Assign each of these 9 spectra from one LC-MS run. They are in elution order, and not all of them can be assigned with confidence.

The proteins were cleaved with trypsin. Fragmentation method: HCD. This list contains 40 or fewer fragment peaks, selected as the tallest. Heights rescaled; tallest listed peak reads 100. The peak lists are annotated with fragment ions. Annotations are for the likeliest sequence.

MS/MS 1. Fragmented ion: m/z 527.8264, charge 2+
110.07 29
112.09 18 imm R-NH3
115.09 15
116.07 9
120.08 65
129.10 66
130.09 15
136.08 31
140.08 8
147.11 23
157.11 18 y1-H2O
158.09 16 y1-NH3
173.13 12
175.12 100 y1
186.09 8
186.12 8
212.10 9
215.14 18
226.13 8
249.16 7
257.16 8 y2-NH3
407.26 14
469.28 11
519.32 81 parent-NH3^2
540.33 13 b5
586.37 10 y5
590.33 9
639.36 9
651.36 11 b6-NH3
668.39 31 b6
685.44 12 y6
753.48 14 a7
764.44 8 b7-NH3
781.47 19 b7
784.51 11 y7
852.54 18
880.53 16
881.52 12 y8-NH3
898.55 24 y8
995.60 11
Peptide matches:
1. RNVVAQLVR | 99%
Elemental formula: C45H83N17O12
Error: -2.3 ppm
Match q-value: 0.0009
Observed mass: 1053.638 Da
Cleavage: one end was not made by the enzyme

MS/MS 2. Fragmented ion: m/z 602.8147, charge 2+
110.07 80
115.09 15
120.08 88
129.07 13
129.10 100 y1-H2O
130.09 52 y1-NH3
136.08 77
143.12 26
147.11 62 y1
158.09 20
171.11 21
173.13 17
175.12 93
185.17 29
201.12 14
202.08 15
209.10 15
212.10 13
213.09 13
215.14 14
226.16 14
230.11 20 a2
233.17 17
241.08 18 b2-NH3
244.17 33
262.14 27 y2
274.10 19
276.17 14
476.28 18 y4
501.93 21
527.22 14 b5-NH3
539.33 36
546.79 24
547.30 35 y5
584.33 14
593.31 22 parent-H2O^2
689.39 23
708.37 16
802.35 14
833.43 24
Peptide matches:
1. QETNALATLDK picked at isotope +1 | 80%
2. something else | 20%
Observed mass: 1203.615 Da (M+1 peak)

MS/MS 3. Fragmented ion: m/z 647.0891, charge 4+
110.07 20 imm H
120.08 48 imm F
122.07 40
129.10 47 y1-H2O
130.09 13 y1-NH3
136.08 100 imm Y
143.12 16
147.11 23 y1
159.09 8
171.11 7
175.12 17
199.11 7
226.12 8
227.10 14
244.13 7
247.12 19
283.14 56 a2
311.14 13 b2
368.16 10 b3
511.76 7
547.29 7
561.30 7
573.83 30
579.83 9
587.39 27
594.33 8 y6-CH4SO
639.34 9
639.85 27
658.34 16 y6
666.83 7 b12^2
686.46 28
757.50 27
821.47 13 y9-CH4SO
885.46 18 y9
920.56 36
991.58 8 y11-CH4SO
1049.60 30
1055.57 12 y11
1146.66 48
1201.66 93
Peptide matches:
1. YFGLDKPGM(+15.99)HIGVVGLGGLGHM(+15.99)AVK | 20%
2. YFGLDKP(+15.99)GMHIGVVGLGGLGHM(+15.99)AVK | 15%
3. something else | 65%
The peaks do not settle the modification site.
Observed mass: 2584.327 Da

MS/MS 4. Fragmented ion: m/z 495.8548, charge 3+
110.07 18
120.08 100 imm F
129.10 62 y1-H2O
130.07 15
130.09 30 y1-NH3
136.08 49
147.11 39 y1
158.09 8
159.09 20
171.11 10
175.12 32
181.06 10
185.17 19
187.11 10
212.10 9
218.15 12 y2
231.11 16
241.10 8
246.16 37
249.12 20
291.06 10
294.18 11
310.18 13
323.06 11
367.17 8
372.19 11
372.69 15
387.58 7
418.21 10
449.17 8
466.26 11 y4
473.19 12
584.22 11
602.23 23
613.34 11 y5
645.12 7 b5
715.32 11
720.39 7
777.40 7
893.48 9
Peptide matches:
1. NM(+15.99)DDDEVFTFAK, carrying a calcium ion in place of two protons (+37.947 Da) at an undetermined site | 40%
2. something else | 60%
Observed mass: 1484.543 Da

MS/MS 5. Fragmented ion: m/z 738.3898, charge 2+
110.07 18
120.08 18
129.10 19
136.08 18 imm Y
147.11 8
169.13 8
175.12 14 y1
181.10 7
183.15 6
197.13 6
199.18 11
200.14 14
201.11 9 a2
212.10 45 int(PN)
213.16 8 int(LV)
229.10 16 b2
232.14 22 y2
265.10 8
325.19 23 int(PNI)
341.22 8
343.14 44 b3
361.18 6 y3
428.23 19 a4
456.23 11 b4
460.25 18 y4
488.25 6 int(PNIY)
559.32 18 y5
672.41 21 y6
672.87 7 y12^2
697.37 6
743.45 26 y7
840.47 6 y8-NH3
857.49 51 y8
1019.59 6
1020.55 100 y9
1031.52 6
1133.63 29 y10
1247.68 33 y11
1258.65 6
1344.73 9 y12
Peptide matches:
1. MPNIYNALVVQ(+0.98)GR | 99%
Elemental formula: C65H106N18O19S
Error: +3.3 ppm
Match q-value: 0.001
Observed mass: 1474.765 Da

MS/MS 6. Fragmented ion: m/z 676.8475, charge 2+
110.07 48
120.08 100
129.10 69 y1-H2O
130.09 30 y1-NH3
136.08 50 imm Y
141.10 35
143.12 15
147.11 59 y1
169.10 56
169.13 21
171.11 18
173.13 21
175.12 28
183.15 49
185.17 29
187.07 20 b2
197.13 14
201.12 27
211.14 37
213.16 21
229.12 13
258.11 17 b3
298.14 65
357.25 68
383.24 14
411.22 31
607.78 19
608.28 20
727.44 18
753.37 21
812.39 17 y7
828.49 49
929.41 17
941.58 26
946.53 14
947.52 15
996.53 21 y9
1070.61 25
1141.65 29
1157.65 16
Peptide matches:
1. AN(+0.98)AVALGNYLMSK | 65%
2. something else | 35%
Observed mass: 1351.680 Da

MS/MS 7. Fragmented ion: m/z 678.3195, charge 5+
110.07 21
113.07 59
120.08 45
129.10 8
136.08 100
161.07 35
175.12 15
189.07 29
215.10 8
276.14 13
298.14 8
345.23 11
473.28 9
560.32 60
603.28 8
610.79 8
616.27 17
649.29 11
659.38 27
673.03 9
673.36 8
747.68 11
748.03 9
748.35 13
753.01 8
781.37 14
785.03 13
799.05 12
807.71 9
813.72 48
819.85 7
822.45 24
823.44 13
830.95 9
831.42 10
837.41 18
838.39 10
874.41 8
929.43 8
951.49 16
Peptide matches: unassigned
Observed mass: 3386.561 Da

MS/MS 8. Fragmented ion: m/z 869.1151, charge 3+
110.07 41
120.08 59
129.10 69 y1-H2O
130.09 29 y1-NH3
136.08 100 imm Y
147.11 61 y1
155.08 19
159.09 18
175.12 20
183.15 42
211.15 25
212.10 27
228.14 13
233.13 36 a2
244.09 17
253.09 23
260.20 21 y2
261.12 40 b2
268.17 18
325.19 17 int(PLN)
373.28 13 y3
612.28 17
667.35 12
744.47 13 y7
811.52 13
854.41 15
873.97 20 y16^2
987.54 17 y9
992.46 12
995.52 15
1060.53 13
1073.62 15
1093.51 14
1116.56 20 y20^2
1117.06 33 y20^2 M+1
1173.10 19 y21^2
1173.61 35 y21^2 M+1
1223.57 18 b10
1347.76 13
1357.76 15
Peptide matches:
1. YPLNEEILNDAPNINEAATQLIK with a sodium ion in place of a proton (+21.982 Da) (unlocalised) | 40%
2. something else | 60%
Observed mass: 2604.323 Da

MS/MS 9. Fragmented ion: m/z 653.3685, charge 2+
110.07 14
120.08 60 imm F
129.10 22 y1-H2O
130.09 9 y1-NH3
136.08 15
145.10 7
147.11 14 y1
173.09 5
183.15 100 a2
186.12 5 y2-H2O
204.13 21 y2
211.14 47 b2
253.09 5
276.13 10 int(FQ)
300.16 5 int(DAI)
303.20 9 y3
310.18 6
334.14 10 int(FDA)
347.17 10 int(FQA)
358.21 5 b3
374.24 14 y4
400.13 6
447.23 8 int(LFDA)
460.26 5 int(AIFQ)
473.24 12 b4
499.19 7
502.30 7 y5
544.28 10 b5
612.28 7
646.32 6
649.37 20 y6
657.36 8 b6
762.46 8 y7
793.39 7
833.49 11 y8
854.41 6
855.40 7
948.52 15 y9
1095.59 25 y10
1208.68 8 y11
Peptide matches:
1. PLFDAIFQAVGK | 90%
Elemental formula: C63H96N14O16
Error: +7.3 ppm
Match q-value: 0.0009
Observed mass: 1304.722 Da